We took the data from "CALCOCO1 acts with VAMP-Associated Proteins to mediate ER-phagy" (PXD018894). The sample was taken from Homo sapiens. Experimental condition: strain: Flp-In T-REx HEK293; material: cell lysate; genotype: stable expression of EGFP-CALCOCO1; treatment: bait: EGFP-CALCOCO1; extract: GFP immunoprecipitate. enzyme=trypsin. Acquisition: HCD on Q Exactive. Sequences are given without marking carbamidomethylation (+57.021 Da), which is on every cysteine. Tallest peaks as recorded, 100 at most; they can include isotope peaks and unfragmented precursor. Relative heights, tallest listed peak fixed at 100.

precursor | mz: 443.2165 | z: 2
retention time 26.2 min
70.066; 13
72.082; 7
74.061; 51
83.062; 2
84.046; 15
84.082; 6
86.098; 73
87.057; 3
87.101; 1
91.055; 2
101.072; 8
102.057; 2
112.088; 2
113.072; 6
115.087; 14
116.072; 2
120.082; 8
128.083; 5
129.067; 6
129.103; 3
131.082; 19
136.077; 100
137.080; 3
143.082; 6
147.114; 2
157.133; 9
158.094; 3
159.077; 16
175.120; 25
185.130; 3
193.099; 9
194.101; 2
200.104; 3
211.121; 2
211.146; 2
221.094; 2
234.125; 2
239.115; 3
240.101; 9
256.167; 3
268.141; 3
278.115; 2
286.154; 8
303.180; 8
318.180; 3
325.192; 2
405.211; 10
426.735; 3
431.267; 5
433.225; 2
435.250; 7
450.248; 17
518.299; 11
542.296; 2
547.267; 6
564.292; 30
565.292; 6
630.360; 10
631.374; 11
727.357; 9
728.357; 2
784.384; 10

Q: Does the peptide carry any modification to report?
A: None.

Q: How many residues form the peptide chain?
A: It contains 7 residues.

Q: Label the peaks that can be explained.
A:
y1: 175.120
y2: 303.180
y3: 450.248
y4: 564.292
y5: 727.357
y6: 784.384
b2: 159.077
y1-NH3: 158.094
y2-NH3: 286.154
y3-NH3: 433.225
y4-NH3: 547.267
a1: 74.061
a2: 131.082
int(GY-CO): 193.099
int(GY): 221.094
int(YN): 278.115
imm Q-NH3: 84.046
imm N: 87.057
imm Q: 101.072
imm R-NH3: 112.088
imm F: 120.082
imm Y: 136.077
imm Y M+1: 137.080
int(GY-CO) M+1: 194.101
y4 M+1: 565.292
y5 M+1: 728.357

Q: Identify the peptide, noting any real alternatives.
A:
1) TGYNFQR [99%]

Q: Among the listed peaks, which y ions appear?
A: y1, y2, y3, y4, y5 and y6.

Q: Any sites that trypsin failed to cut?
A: No.

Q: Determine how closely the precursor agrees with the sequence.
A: Using the theoretical m/z of 443.2143, one obtains an error of +4.9 ppm.

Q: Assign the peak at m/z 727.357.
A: The peak at m/z 727.357 comes from y5, that is, the last 5 residues (YNFQR), charge 1+.